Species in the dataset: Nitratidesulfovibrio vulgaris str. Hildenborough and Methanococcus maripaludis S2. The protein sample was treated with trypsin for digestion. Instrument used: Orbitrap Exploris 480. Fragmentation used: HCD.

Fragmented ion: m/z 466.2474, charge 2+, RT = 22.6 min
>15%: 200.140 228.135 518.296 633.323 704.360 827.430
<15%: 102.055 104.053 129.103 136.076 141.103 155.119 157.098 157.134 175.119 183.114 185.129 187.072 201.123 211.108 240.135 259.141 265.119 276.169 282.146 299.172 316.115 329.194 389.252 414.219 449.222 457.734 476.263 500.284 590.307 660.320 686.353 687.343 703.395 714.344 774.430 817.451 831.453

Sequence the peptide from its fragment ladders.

The precursor ion at m/z 466.2474 carries charge 2+, so its neutral mass is 930.480 Da.

Starting from water plus a proton (19.018), the y series reads from the C-terminus:
y1 175.119: +156.101 = R
y2 276.169: +101.050 = T
y3 389.252: +113.083 = L/I
y4 518.296: +129.044 = E
y5 633.323: +115.027 = D
y6 704.360: +71.037 = A
y7 817.451: +113.091 = L/I
Delta (MH+ - last y): 114.04 = N

b series, read from the N-terminus, beginning at a proton (1.007):
b2 228.135: +227.128 = possibly A + R, or L/I + N, or Q + V
b3 299.172: +71.037 = A

Peptide matched to the spectrum: NLADELTR, computed mass 930.477 Da. These steps cannot tell L from I.

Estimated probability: 99%
Annotated peaks: {"175.119": "y1", "276.169": "y2", "389.252": "y3", "518.296": "y4", "633.323": "y5", "704.360": "y6", "817.451": "y7", "228.135": "b2", "299.172": "b3", "259.141": "y2-NH3", "500.284": "y4-H2O", "686.353": "y6-H2O", "211.108": "b2-NH3", "282.146": "b3-NH3", "200.140": "a2", "457.734": "p-NH3++", "157.134": "int(LA-CO)", "185.129": "int(LA)", "187.072": "int(AD)", "316.115": "int(ADE)", "102.055": "imm. E"}
Probable second peptide in the scan: VGAINFGPR (2+, m/z 465.77): b2 157.098, y3 329.194, y4 476.263, y5 590.307, y6 703.395, y7 774.430, y8 831.453